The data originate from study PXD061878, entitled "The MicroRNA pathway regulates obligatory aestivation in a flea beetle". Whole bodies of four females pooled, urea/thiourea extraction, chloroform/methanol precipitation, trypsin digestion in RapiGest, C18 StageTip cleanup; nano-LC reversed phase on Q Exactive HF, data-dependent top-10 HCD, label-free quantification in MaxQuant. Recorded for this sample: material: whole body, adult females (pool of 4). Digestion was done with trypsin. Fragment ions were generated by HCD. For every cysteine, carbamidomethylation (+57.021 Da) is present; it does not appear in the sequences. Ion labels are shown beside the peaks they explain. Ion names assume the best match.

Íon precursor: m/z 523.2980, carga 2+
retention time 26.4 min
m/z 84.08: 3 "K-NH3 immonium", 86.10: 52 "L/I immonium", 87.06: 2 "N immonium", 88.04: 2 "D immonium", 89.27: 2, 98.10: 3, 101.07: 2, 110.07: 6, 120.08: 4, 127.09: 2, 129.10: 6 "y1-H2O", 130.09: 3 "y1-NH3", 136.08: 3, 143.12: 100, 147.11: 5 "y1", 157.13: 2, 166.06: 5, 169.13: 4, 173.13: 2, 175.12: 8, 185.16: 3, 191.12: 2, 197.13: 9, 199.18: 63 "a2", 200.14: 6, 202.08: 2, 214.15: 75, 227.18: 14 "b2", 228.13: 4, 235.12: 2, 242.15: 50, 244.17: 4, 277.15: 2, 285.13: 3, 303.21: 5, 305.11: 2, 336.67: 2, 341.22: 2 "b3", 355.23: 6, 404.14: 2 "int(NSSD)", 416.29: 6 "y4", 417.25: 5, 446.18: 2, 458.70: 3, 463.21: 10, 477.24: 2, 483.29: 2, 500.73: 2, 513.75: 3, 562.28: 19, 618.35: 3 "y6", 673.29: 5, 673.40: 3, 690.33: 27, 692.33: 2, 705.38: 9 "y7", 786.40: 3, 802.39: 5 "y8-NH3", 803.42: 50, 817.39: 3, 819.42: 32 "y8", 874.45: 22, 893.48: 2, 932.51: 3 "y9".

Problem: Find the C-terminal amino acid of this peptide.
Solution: K = lysine.

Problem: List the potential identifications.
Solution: LINSSDIGVK - very strong, 99%

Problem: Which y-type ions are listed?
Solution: y1, y4, y6, y7, y8 and y9.